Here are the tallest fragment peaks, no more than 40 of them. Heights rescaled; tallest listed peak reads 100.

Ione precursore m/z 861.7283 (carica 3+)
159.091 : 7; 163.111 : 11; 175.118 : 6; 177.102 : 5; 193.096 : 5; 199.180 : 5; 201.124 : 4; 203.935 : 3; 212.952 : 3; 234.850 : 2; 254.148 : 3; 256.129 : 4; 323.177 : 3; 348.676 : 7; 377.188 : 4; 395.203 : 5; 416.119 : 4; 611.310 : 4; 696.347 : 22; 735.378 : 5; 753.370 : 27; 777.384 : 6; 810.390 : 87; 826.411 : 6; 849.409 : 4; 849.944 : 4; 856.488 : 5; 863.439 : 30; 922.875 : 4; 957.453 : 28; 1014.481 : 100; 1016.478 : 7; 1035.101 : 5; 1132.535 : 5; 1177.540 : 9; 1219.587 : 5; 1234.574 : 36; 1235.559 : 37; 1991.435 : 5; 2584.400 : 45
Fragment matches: y1 175.118; y3 395.203; y6 696.347; y6^2+ 348.676; y7 753.370; y7^2+ 377.188; y8 810.390; y9 957.453; y10 1014.481; y11 1177.540; y12 1234.574; b4-H2O 416.119
Rank 1: ADSC(+57.02)VGLGFGAGSGIGYGFGGPGFGYR
Posterior probability: 0.90
Mods: carbamidomethylation on C4
Molecular formula: C116H163N31O35S
Error: -0.7 ppm
Matched intensity: 59%
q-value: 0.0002
Source protein: Keratin, type II cuticular Hb4 (KRT84, Q9NSB2)
Taxon: Homo sapiens

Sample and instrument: The sample analysed here came from Homo sapiens. Conditions of this sample: material: kidney glomeruli (laser-microdissected, FFPE biopsy); clinical group: minimal change disease. The protease used was trypsin. Spectrometer: Q Exactive.